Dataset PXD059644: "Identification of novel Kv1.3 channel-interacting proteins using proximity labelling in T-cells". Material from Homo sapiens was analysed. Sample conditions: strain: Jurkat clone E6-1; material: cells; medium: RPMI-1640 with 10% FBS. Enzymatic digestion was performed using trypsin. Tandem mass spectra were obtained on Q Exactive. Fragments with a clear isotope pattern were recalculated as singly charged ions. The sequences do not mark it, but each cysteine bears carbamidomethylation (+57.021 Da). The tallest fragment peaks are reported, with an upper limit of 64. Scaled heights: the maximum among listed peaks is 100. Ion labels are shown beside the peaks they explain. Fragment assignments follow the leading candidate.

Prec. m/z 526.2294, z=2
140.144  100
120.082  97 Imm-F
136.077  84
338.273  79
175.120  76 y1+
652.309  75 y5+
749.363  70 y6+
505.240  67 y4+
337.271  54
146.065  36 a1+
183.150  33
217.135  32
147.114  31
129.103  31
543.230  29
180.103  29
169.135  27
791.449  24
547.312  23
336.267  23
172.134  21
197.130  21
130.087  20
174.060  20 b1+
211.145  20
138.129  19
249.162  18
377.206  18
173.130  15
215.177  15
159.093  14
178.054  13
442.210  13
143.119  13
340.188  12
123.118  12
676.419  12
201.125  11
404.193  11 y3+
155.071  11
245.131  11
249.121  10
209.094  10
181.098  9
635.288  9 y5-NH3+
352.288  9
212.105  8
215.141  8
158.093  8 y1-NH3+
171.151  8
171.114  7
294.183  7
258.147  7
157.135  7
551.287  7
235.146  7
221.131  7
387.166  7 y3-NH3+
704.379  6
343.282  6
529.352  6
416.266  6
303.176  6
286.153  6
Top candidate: (ac)-MEPFTNDR
Probability: 0.99
Not ruled out: none close
PTMs: acetylation on the N-terminus
Chemical formula: C44H66N12O16S
Precursor mass error: +0.2 ppm
Bond coverage: 6 of 7
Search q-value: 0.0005
Protein: Leucyl-cystinyl aminopeptidase (LNPEP, Q9UIQ6)
Taxon: Homo sapiens